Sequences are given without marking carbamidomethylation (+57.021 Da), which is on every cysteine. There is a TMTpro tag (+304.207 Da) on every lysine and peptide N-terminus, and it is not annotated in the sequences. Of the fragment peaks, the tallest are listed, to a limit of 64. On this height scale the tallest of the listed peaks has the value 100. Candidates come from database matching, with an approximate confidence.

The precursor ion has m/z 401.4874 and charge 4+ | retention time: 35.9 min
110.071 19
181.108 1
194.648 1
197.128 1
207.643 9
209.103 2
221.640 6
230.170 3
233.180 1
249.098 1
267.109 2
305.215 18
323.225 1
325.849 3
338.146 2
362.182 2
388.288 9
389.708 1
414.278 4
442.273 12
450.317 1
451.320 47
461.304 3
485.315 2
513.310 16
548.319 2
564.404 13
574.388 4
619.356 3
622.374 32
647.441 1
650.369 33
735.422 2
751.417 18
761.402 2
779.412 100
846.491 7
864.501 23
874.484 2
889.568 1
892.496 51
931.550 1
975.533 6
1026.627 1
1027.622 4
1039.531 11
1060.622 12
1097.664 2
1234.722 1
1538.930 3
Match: HAHELM(+15.99)LK
Confidence: 0.99
Mass error: -0.2 ppm
Explained intensity: 85%
Protein match: Syntaxin binding protein 5L (Stxbp5l, D3ZU84)
Organism: Rattus norvegicus
Measured neutral mass: 1601.920 Da
Explained peaks: {"110.071": "H immonium", "181.108": "int. AH-CO", "209.103": "int. AH", "221.640": "b1++", "249.098": "int. HE-H2O", "267.109": "int. HE", "305.215": "tag ion", "338.146": "int. AHE", "414.278": "a1", "442.273": "b1", "451.320": "y1", "485.315": "a2", "513.310": "b2", "564.404": "y2", "622.374": "a3", "647.441": "y3-CH4SO", "650.369": "b3", "751.417": "a4", "761.402": "b4-H2O", "779.412": "b4", "864.501": "a5", "874.484": "b5-H2O", "889.568": "y5-CH4SO", "892.496": "b5", "975.533": "b6-CH4SO", "1026.627": "y6-CH4SO", "1039.531": "b6", "1097.664": "y7-CH4SO"}

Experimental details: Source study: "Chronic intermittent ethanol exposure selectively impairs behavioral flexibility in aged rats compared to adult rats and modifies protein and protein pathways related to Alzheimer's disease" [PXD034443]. Sampled organism(s): Rattus norvegicus. Experimental condition: material: hippocampus; time: young adult (8 weeks old at start); tmt mix: ethanol gavage and water gavage rats; fraction: 4. Digestion enzyme: trypsin. The measurements were made on Q Exactive HF.